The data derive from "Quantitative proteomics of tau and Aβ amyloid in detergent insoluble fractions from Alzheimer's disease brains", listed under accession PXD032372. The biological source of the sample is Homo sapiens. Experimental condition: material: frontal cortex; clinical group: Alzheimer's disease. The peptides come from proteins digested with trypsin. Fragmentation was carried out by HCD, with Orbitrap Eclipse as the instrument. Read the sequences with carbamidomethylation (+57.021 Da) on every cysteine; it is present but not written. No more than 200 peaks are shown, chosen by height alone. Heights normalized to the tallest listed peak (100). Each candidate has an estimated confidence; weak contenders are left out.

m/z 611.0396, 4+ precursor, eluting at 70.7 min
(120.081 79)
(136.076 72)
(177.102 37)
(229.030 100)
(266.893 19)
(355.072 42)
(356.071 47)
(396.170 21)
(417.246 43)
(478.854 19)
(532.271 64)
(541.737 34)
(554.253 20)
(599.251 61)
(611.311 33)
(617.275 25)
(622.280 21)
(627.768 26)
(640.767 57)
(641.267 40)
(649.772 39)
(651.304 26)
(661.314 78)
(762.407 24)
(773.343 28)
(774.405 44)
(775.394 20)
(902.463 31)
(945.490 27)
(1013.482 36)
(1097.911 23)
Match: HNHDLSSYQDTIQQLEN(+0.98)ELR
Reliability: confident
Mods: deamidation on N17; Molecular formula: C102H157N31O39; Calculated mass: 2440.1255 Da; Cleavages seen: 10 of 19; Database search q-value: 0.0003; Organism: Homo sapiens
Peaks accounted for:
417.246 → y3
532.271 → y4
661.314 → y5
774.405 → y6
902.463 → y7
617.275 → b5
396.170 → b7^2+
541.737 → b9^2+
599.251 → b10^2+
649.772 → b11^2+
1013.482 → y8-17
773.343 → b7-18
640.767 → b11-18^2+
136.076 → imm Y
641.267 → b11-18^2+ M+1